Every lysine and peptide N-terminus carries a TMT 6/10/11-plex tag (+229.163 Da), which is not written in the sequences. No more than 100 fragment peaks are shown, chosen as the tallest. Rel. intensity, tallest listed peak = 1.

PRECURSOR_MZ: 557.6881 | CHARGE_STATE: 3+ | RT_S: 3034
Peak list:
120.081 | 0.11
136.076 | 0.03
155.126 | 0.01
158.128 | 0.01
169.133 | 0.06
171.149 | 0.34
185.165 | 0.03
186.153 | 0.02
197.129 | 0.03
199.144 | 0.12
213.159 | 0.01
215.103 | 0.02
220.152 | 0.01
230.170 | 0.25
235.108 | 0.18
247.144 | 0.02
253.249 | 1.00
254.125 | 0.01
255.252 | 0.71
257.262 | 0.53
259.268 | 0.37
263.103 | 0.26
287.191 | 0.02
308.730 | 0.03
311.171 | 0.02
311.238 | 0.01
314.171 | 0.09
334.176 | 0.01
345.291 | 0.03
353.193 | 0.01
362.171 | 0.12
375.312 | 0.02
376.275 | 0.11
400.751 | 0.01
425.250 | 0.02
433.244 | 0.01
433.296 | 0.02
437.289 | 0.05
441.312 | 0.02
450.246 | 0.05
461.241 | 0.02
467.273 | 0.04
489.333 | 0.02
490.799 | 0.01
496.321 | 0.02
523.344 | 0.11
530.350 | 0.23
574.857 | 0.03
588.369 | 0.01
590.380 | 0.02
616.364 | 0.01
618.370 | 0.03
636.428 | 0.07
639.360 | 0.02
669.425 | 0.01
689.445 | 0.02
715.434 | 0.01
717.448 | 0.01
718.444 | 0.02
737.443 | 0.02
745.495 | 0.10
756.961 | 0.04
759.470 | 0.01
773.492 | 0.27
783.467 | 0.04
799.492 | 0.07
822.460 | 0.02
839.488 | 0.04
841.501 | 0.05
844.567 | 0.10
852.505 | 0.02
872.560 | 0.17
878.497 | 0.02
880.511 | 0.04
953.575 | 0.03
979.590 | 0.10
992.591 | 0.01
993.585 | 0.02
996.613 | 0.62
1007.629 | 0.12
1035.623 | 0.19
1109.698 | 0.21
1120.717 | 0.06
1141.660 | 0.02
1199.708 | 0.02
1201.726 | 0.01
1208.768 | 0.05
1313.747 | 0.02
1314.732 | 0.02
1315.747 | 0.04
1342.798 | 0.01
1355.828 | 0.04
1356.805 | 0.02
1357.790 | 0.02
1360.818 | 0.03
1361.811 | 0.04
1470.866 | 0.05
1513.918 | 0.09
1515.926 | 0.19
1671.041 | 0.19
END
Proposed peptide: GKEVYLFK 0.90
Explained intensity: 22%
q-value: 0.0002
Order not fixed by the main ion series: K2-E3
Peaks accounted for: b3+ at 773.49, cleaved tag at 230.17, precursor+ at 1671.04, b5+ at 1035.62, b4+ at 872.56, a5+ at 1007.63, imm F at 120.08, y1+ at 376.28, y2+ at 523.34, a4+ at 844.57, a3+ at 745.50, y4+ at 799.49, y3+ at 636.43, b6++ at 574.86, imm Y at 136.08, b1+ at 287.19

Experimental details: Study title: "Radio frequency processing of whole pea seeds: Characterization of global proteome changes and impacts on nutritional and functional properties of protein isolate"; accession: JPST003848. Origin (species): Lathyrus oleraceus subsp. oleraceus. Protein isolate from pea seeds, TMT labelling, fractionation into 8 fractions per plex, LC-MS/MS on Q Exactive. The sample: material: seed protein isolate. Proteins were proteolysed with trypsin. Instrument = Q Exactive.